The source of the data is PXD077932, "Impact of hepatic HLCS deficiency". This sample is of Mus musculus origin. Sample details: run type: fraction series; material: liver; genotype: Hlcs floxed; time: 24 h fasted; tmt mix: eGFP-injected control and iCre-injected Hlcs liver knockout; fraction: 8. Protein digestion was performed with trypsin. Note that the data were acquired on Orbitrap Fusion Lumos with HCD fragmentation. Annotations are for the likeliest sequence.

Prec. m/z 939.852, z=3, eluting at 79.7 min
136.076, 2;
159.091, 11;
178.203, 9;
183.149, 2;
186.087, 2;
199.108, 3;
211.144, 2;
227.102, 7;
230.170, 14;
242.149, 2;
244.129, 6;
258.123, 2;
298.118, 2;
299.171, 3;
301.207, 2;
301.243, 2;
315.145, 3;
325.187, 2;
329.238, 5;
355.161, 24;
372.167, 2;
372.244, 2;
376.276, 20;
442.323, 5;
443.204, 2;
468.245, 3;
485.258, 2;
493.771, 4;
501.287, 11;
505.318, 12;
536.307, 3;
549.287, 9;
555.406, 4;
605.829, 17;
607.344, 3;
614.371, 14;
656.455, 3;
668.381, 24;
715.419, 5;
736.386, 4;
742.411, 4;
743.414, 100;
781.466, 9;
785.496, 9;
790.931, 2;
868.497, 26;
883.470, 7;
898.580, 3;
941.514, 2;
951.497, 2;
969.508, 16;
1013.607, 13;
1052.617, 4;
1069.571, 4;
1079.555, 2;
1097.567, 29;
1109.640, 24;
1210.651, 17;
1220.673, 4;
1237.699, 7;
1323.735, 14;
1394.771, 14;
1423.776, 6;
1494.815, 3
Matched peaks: 743.414 [b5+], 1097.567 [b8+], 868.497 [y5+], 355.161 [internal-PEQ], 1109.640 [y8+], 668.381 [y3+], 376.276 [y1+], 1210.651 [b9+], 969.508 [b7+], 1394.771 [b11+], 230.170 [cleaved tag], 614.371 [b4+], 1323.735 [b10+], 505.318 [y2+], 159.091 [imm W], 501.287 [b3+], 781.466 [y4+], 1237.699 [y9+], 227.102 [internal-EP], 1423.776 [y10+], 715.419 [a5+], 1220.673 [y9-NH3+], 1069.571 [a8+], 1052.617 [y7+], 315.145 [internal-WQ], 299.171 [internal-QGL], 468.245 [internal-PEQL], 199.108 [internal-EP-CO], 1494.815 [y11+], 1079.555 [b8-H2O+], 301.207 [b1+], 186.087 [internal-QG], 372.244 [b2+], 941.514 [a7+], 443.204 [internal-AWQG], 372.167 [internal-WQG], 258.123 [internal-AW], 136.076 [imm Y], 242.149 [internal-QL], 951.497 [b7-H2O+]
Suggested sequence: (+229.16)-AAELEPEQLLAWQGLASLYEK(+229.16)
Estimated confidence: firm, 99%
Elemental formula: C124[13C]8H207N27[15N]2O38 | Calculated monoisotopic mass: 2816.5366 Da | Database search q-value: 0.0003 | From protein: Superkiller complex protein 3 (Skic3, F8VPK0) | Species: Mus musculus | Stretches of unproven order: P6-E7, L15-A16